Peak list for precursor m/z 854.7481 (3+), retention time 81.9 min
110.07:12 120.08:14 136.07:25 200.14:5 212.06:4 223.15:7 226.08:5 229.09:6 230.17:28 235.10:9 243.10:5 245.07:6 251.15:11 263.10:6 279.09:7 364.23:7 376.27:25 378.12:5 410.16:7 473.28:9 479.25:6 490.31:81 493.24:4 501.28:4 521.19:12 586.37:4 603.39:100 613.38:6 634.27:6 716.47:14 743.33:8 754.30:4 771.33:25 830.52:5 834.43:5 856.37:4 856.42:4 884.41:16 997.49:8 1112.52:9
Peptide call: YDNQIHIIDFDDENNIINK(tmt) (99%)
Modified residues: a TMT 6/10/11-plex tag on K19; Elemental formula: C110[13C]4H173N28[15N]O38; Theoretical neutral mass: 2561.2601 Da; Precursor mass error: -14.7 ppm; Explained intensity: 92%; Source protein: EARP and GARP complex-interacting protein 1 (Eipr1, Q8K0G5); Residues: 39-57; Neutral mass: 2561.222 Da
Fragment matches: imm H 110.07, imm F 120.08, imm Y 136.07, IH-CO internal 223.15, NN internal 229.09, intact tag 230.17, DF-CO internal 235.10, NQ internal 243.10, DE internal 245.07, IH internal 251.15, DF internal 263.10, b2+ 279.09, IHI internal 364.23, y1+ 376.27, DFD internal 378.12, y2-NH3+ 473.28, HIID internal 479.25, y2+ 490.31, NQIH internal 493.24, b4+ 521.19, y3-NH3+ 586.37, y3+ 603.39, b5+ 634.27, y4+ 716.47, a6+ 743.33, b6-NH3+ 754.30, b6+ 771.33, y5+ 830.52, a7+ 856.42, b7+ 884.41, b8+ 997.49, b9+ 1112.52

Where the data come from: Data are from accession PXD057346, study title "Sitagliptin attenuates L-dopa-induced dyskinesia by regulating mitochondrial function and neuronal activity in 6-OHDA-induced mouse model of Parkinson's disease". In terms of species, the sample is from Mus musculus. Conditions of this sample: run type: fraction series; material: striatum; mixed conditions: vehicle + L-dopa and sitagliptin + L-dopa; fraction: fraction 07. The peptides come from proteins digested with trypsin. Spectra from Orbitrap Exploris 240, fragmentation method HCD.